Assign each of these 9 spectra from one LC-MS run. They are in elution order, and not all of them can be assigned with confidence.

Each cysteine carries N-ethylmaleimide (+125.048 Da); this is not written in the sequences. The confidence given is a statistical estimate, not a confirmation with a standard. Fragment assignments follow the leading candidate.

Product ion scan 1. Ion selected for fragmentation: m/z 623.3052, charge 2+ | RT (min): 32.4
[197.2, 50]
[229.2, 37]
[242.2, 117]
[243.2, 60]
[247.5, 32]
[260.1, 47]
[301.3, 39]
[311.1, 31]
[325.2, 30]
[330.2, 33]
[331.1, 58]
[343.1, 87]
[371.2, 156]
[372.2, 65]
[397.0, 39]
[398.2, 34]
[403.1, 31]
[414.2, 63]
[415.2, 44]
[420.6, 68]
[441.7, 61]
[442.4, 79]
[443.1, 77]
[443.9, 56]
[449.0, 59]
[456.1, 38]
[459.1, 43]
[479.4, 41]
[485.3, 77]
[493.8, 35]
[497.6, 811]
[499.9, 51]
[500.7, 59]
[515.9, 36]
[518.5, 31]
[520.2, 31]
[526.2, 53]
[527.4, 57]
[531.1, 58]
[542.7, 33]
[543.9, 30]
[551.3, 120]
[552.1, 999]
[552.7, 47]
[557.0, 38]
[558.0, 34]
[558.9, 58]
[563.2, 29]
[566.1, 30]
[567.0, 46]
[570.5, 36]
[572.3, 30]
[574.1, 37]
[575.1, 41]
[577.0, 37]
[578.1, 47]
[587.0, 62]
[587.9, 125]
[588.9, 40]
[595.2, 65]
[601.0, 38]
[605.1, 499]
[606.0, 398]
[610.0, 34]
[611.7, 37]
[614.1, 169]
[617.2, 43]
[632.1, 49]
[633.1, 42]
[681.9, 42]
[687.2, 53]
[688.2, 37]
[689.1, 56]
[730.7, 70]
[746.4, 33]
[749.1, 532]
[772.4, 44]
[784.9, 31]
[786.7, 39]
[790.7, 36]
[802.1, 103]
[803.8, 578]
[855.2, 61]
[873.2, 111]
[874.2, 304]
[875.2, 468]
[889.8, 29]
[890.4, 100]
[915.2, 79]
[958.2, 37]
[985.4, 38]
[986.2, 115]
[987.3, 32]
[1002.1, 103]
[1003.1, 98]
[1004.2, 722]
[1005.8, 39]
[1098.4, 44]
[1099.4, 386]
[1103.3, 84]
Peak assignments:
242.2 b3+ or y2-H2O+
260.1 y2+
331.1 y3+
343.1 a4+
371.2 b4+
459.1 y4+
551.3 y9++
557.0 b6+
614.1 precursor-NH3++
687.2 y5+
802.1 y6+
873.2 y7+
1002.1 y8+
Peptide: AAVEADCQALK at M+2
How sure: 90%
Residues whose order the peaks leave open: L10-K11

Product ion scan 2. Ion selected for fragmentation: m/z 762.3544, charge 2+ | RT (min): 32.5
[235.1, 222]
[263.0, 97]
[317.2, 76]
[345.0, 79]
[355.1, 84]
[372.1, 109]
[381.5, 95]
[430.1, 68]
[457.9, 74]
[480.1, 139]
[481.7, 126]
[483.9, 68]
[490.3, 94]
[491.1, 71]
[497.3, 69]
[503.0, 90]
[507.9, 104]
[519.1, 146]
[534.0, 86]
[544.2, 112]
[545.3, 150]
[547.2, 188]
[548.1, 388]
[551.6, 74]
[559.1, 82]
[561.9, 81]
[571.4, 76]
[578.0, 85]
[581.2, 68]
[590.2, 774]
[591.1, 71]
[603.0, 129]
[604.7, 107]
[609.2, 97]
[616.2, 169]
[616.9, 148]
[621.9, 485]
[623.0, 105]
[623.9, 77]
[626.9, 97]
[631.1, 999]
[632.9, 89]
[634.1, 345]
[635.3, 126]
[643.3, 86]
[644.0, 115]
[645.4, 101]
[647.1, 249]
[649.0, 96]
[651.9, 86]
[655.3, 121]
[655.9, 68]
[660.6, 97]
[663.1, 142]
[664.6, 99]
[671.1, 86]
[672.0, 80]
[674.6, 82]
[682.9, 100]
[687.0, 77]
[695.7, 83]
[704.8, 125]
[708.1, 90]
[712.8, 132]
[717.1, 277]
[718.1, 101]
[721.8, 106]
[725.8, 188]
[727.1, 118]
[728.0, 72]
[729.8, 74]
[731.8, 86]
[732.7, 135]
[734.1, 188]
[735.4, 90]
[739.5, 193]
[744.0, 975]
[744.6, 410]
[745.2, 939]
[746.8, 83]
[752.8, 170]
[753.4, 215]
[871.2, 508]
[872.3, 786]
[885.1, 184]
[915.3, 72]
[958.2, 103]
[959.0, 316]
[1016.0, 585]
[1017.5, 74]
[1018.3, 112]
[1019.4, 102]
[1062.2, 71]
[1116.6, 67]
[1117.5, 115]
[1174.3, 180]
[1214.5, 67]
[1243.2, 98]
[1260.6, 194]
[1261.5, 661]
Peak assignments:
235.1 a2+
263.0 b2+
317.2 y3+
480.1 y4+ or a5+
490.3 b5-H2O+
547.2 b6-H2O+
631.1 y12++
643.3 y5+
752.8 precursor-H2O++
871.2 y7+
1116.6 y10+
1260.6 y12+
Peptide: YVSGTGSPMYYAAR at M+1
How sure: 99%
Residues whose order the peaks leave open: Y1-V2, S3-G4, T5-S7, P8-M9, A12-R14

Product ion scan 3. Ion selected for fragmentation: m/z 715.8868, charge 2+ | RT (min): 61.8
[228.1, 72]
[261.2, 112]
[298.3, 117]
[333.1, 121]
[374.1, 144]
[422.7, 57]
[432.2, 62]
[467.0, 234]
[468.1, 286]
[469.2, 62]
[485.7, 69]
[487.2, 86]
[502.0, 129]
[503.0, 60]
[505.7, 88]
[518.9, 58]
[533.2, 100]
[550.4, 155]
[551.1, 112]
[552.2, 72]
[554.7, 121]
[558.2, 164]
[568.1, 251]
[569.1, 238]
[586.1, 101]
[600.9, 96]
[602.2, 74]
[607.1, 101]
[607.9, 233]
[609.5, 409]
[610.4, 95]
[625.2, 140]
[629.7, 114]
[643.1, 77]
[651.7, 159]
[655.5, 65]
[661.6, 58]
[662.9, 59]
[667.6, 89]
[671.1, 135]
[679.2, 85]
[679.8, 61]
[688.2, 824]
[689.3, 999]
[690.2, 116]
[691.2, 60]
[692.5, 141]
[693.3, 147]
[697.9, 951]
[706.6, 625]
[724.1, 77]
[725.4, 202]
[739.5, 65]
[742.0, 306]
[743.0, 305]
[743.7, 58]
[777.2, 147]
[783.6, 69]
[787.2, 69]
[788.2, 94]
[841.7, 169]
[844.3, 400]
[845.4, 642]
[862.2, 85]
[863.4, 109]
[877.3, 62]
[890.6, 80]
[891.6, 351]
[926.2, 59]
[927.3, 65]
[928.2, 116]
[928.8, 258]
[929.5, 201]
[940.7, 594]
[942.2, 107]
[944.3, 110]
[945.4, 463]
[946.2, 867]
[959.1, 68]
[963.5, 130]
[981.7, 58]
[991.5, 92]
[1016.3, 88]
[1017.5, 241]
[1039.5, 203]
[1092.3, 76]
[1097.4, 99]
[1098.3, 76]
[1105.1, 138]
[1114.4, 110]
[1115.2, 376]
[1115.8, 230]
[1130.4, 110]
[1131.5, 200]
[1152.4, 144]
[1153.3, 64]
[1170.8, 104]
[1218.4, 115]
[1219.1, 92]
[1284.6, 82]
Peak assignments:
374.1 y3+
468.1 b5-NH3+
487.2 y4+
558.2 a6+
568.1 b6-H2O+
586.1 b6+
602.2 y5+
625.2 b7-H2O+
643.1 b7+
689.3 y6+
690.2 y6+ 13C
706.6 precursor-H2O++
845.4 y8+
926.2 b10-H2O+
927.3 b10-NH3+
944.3 b10+
1017.5 y10+
1039.5 b11-H2O+
1131.5 y11+
1284.6 b13+ or y13-NH3+
Peptide: EGLNATGVSN[+0.9840]LLNK
How sure: 85%
Residues whose order the peaks leave open: E1-L3, A5-T6, L12-K14

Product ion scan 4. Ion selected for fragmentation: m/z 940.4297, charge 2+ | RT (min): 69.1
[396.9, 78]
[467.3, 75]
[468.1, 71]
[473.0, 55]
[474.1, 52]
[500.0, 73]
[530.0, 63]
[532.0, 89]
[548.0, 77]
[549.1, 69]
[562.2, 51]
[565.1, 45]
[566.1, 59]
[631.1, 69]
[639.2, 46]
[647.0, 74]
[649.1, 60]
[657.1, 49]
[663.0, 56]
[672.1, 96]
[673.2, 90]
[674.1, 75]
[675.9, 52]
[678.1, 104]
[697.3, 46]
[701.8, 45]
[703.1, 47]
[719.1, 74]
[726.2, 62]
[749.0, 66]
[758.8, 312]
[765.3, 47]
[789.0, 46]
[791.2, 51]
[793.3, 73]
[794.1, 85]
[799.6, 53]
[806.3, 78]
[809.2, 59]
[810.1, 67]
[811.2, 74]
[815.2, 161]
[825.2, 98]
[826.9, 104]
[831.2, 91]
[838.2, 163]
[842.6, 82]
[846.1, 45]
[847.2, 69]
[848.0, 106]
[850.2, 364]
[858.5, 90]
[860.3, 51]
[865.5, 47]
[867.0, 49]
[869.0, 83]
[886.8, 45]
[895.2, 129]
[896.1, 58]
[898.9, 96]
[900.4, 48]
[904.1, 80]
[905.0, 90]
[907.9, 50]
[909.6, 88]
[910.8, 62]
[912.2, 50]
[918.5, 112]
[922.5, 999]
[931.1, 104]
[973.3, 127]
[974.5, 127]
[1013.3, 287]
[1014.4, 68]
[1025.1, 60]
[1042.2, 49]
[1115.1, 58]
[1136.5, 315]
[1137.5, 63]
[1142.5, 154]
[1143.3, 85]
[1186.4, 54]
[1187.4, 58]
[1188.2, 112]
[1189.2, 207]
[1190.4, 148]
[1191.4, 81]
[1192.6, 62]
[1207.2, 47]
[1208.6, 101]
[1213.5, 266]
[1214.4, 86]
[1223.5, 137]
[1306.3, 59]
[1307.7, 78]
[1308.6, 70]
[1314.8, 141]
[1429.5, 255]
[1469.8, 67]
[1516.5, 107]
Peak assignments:
548.0 b5-H2O+
566.1 b5+
639.2 a6+
678.1 y6+
758.8 y14++
793.3 y7+
815.2 y15++
850.2 y8+
931.1 precursor-H2O++
1013.3 y9+ or b9-NH3+
1142.5 y10+
1143.3 y10+ 13C
1213.5 y11+
1214.4 y11+ 13C
1429.5 y13+
1516.5 y14+
Peptide: YSISN[+0.9840]TAEYGDYITGPK
How sure: 98%
Residues whose order the peaks leave open: Y1-S2, E8-Y9, Y12-K17

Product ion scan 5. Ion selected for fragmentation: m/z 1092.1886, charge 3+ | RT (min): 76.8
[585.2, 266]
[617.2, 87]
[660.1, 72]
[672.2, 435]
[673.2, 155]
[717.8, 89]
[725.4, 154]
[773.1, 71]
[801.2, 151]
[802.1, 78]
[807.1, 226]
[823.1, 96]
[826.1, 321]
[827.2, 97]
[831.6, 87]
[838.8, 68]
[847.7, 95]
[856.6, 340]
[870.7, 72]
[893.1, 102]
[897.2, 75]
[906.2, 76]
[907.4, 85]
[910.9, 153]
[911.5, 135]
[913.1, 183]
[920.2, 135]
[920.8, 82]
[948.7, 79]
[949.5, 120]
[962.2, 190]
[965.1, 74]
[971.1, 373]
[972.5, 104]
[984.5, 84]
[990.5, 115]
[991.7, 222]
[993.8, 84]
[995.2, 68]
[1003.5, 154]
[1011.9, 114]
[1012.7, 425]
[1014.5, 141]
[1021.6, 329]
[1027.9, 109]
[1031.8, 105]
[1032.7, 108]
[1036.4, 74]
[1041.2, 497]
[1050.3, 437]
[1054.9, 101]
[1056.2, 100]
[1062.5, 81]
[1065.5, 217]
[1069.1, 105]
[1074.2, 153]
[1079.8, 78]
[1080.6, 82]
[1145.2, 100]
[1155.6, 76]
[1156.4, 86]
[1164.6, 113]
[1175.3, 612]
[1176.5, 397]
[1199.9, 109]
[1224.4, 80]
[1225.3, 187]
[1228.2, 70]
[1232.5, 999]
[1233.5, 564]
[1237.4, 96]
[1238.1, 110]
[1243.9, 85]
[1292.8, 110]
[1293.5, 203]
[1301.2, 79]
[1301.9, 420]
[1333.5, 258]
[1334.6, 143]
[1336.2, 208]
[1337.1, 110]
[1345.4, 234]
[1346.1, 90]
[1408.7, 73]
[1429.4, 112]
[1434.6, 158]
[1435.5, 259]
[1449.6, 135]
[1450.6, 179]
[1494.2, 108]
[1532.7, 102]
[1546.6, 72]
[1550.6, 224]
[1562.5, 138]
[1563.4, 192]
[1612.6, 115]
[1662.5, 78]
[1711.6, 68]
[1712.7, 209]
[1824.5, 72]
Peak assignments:
585.2 y5+
617.2 y11++
672.2 y6+
673.2 y6+ 13C
725.4 b13++
773.1 y14-H2O++
801.2 y7+
802.1 y7+ 13C
807.1 b14++
826.1 b7+
827.2 b7+ 13C
856.6 b15++
920.2 b16++
971.1 b17++
991.7 y18++
1021.6 b18++
1036.4 b9+
1050.3 b19++
1056.2 y19++
1156.4 b21++
1164.6 b10+
1225.3 y22++
1237.4 b22++
1293.5 b11+
1301.9 b23++
1333.5 b12-NH3+
1345.4 b24++
1429.4 b26++
1435.5 y13+
1449.6 b13+
1494.2 b27++
1546.6 y14-NH3+
1550.6 b28++
1612.6 b14+
1662.5 y15+
1711.6 b15+
Peptide: TSEEEHIPIQEGVYVQTTGPN[+0.9840]YESPAEIR
How sure: 50%
Alternatives: TSEEEHIPIQEGVYVQTTGPNYESPAEIR at M+1 35%

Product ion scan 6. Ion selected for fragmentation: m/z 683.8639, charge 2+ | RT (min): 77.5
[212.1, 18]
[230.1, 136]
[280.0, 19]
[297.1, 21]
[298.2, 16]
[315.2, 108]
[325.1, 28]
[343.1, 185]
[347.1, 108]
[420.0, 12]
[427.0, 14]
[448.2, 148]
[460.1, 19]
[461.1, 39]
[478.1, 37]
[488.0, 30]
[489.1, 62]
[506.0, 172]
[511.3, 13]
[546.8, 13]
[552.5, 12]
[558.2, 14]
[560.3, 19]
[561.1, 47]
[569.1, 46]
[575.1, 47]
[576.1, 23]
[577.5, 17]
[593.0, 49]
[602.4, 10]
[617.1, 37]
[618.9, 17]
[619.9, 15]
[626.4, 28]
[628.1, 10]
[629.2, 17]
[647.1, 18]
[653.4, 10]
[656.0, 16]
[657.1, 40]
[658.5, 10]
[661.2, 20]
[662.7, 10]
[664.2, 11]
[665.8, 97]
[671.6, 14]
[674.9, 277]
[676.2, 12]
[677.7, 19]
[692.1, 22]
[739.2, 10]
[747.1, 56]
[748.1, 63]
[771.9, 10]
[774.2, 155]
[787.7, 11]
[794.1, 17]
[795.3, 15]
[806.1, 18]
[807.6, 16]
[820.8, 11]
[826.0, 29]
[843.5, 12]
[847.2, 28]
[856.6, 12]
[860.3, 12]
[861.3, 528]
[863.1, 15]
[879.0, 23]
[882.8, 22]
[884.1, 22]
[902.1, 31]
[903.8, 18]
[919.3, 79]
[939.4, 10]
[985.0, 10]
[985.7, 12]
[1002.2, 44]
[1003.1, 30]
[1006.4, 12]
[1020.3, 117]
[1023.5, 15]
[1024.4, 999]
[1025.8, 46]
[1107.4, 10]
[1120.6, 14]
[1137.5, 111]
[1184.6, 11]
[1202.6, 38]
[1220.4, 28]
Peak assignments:
230.1 b2+
315.2 a3+
325.1 b3-H2O+
343.1 b3+
347.1 y3+
448.2 y4+
478.1 a4+
488.0 b4-H2O+
489.1 b4-NH3+
506.0 b4+
561.1 y5+
569.1 y10++
575.1 b5-H2O+
593.0 b5+
626.4 y11++
657.1 y6-H2O+
674.9 precursor-H2O++
692.1 b6+
774.2 y7+
861.3 y8+
902.1 b8-NH3+
919.3 b8+
1002.2 b9-H2O+
1003.1 b9-H2O+ 13C
1020.3 b9+
1024.4 y9+
1137.5 y10+
1202.6 b11-H2O+
1220.4 b11+
Peptide: N[+0.9840]NIYSVNITSIK
How sure: 65%
Alternatives: NN[+0.9840]IYSVNITSIK 35%

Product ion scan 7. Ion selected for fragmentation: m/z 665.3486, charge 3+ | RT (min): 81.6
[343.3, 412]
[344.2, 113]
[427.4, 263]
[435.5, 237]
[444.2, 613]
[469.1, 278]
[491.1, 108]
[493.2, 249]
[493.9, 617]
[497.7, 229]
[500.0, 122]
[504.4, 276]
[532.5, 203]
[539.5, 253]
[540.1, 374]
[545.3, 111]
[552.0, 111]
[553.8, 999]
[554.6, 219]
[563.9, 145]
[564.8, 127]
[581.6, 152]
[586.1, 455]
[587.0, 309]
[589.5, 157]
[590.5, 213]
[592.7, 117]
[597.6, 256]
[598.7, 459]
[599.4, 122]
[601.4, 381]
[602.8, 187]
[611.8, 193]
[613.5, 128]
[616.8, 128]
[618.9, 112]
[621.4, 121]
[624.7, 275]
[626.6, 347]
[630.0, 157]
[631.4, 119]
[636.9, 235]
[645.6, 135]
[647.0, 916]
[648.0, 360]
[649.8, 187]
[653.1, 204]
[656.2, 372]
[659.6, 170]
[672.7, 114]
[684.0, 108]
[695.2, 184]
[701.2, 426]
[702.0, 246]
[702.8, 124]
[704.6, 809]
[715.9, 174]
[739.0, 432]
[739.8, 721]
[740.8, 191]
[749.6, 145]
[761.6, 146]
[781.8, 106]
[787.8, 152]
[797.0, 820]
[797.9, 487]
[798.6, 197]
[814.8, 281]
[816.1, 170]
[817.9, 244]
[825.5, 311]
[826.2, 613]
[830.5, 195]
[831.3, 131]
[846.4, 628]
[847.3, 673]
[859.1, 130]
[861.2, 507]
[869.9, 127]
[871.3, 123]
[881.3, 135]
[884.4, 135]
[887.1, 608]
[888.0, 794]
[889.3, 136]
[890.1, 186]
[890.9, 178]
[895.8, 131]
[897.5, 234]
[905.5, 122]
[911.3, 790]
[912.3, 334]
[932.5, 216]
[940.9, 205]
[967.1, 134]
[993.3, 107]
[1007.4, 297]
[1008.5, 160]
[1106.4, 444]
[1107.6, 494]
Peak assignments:
444.2 y7++
493.9 y8++
504.4 b9++
553.8 b10++
586.1 y5+
598.7 y10++
647.0 b11++
701.2 y6+
702.0 y6+ 13C
704.6 b12++
797.0 b7+
797.9 b7+ 13C
826.2 b14++
830.5 y14++
887.1 y7+
1007.4 b9+
1008.5 b9+ 13C
1106.4 b10+
Peptide: LGYINHVPLVWDNEPAR at M+1
How sure: 99%
Residues whose order the peaks leave open: L1-Y3, I4-V7, P8-L9, N13-E14, P15-R17

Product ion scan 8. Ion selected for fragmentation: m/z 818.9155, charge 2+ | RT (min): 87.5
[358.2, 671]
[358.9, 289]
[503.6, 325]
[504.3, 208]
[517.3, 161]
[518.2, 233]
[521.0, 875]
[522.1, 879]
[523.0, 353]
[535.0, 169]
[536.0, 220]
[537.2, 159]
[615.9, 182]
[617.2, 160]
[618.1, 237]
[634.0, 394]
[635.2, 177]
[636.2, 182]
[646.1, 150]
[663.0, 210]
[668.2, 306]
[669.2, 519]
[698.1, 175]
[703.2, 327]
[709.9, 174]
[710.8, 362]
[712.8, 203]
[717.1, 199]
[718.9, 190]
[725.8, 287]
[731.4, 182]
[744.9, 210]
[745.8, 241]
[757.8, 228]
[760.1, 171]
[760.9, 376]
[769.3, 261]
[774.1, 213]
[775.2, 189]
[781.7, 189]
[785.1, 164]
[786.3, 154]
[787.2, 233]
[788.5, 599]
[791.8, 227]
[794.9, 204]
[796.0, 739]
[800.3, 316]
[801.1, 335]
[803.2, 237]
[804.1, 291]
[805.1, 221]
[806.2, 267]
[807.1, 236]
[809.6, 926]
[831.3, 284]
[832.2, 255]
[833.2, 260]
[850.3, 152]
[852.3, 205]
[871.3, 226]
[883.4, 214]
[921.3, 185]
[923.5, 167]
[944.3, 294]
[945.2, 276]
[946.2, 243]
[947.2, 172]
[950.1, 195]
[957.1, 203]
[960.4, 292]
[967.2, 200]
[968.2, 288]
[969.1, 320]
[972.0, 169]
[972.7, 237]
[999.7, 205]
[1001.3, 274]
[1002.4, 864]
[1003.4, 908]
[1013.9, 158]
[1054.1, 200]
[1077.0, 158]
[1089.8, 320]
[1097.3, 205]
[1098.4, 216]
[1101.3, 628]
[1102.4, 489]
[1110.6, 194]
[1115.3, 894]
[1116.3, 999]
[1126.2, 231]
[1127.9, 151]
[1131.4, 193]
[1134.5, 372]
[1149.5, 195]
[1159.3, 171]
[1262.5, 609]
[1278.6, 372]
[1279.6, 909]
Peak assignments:
358.2 y3+
518.2 b5-NH3+
521.0 y4+
535.0 b5+
617.2 b6-NH3+
634.0 b6+
635.2 b6+ 13C
668.2 y5+
787.2 b8-NH3+
804.1 b8+
831.3 y6+
944.3 y7+
967.2 b9+
1001.3 y8+
1097.3 b10-NH3+
Peptide: SNYAVVGLYFYPNK at M+2
How sure: 55%
Alternatives: SN[+0.9840]YAVVGLYFYPNK at M+1 45%

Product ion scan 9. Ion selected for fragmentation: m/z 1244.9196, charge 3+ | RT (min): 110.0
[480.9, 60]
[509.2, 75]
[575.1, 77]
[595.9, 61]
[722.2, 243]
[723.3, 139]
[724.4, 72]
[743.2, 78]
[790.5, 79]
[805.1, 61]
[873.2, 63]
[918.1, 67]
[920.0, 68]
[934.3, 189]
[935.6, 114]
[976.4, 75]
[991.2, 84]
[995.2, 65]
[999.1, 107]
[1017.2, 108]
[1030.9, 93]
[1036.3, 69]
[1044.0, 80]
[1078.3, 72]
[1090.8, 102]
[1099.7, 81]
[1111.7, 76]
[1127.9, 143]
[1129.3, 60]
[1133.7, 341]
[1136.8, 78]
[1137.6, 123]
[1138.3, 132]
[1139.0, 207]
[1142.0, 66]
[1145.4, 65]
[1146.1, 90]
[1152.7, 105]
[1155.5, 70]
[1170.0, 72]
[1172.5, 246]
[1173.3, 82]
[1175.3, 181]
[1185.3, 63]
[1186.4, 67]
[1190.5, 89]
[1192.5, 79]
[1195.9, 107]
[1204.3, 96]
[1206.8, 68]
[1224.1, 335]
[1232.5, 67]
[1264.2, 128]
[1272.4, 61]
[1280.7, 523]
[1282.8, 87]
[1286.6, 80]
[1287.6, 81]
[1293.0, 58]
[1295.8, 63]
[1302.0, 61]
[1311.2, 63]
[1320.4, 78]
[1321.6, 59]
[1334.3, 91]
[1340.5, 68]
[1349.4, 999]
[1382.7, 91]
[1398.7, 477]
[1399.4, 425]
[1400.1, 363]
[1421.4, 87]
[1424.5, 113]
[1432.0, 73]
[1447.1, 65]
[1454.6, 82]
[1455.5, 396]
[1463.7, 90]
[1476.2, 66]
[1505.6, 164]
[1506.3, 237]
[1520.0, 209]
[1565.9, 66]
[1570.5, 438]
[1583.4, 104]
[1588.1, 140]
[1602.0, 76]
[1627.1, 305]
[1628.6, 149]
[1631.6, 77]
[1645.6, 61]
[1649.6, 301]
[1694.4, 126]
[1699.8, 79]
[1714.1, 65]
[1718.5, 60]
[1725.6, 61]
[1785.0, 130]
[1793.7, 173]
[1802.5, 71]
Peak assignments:
575.1 b6-H2O+
722.2 y6+
723.3 y6+ 13C
920.0 y15++
934.3 y8+
1133.7 y29+++
1142.0 b20++
1172.5 b11+
1173.3 b11+ 13C
1175.3 y19++
1195.9 b31+++
1280.7 y21++
1286.6 b12+
1287.6 b12+ 13C
1320.4 y11+
1349.4 y22++
1398.7 y23++
1399.4 b24++
1455.5 y24++
1505.6 b26++
1520.0 y25++
1570.5 y26++
1627.1 b28++
1649.6 y28++
1699.8 y29++
1725.6 y14+
1785.0 y31++
1793.7 b31++
Peptide: YGITGTTEIVHNPSYEMLFEEETRPDLEGFEK at M+1
How sure: 99%
Residues whose order the peaks leave open: G2-I3, G5-T6, S14-M17, F19-E20, E22-R24, P25-D26, L27-E28, G29-E31

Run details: Proteins were digested with trypsin. The measurements used Orbitrap Fusion Lumos as the mass spectrometer and CID for fragmentation. MS2 resolution: low (0.5 m/z tolerance).